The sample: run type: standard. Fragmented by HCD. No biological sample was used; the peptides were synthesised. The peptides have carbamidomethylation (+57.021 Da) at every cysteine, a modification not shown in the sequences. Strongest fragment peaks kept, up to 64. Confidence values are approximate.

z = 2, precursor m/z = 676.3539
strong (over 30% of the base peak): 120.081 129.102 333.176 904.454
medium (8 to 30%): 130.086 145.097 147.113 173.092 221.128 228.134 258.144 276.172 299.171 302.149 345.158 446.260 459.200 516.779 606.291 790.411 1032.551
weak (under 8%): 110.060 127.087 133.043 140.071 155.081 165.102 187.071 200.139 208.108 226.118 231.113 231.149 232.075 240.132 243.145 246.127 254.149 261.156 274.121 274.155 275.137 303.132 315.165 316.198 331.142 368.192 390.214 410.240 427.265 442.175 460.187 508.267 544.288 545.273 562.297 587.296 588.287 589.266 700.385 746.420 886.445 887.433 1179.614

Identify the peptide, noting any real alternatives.
* ATFKNLACIGEK | confident, 99%

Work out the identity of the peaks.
[(120.081, "imm. F"), (129.102, "y1-18"), (130.086, "y1-17"), (133.043, "imm. C(cam)"), (145.097, "a2"), (147.113, "y1"), (155.081, "b2-18"), (173.092, "b2"), (187.071, "internal GE"), (200.139, "internal NL-28"), (228.134, "internal NL"), (232.075, "internal AC"), (243.145, "internal KN"), (246.127, "internal CI-28"), (258.144, "y2-18"), (274.121, "internal CI"), (276.172, "internal FK"), (299.171, "internal NLA"), (302.149, "b3-18"), (315.165, "y3-18"), (331.142, "internal CIG"), (333.176, "y3"), (345.158, "internal LAC"), (390.214, "internal FKN"), (427.265, "internal KNLA"), (446.260, "y4"), (459.200, "internal NLAC"), (460.187, "internal CIGE"), (508.267, "y9-17(2+)"), (516.779, "y9(2+)"), (544.288, "b5-18"), (545.273, "b5-17"), (562.297, "b5"), (589.266, "y5-17"), (606.291, "y5"), (746.420, "b7"), (790.411, "y7"), (886.445, "y8-18"), (887.433, "y8-17"), (904.454, "y8"), (1032.551, "y9"), (1179.614, "y10")]

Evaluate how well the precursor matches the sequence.
The error is -2.5 ppm, given a calculated m/z of 676.3556.